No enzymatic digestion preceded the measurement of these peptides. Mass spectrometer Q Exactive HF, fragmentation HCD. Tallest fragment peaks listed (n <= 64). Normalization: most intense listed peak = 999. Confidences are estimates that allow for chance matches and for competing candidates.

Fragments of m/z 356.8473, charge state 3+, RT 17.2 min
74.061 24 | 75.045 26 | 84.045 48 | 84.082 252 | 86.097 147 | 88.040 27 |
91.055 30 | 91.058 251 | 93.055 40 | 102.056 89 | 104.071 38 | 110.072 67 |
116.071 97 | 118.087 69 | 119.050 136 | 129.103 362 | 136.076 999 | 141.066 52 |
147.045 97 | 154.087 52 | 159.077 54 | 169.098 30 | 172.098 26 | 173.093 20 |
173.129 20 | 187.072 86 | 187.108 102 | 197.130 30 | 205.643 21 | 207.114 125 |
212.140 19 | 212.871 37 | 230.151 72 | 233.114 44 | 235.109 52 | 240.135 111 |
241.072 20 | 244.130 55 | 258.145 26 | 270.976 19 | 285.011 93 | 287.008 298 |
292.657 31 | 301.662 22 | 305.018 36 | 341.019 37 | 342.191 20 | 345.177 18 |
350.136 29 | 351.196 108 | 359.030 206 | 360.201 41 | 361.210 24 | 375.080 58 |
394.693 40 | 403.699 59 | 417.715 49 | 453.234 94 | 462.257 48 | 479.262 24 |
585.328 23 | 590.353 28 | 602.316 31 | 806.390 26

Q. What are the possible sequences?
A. YADEKTKDV
How sure: secure
Lower-ranked matches: none found

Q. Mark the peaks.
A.
74.061 → T immonium
84.045 → E-H2O immonium
84.082 → K-NH3 immonium
88.040 → D immonium
102.056 → E immonium
118.087 → y1
136.076 → Y immonium
207.114 → a2
233.114 → y2
235.109 → b2
345.177 → internal-TKD
350.136 → b3
351.196 → y6-H2O(2+)
360.201 → y6(2+)
361.210 → y3
417.715 → y7(2+)
453.234 → y8(2+)
462.257 → y4
590.353 → y5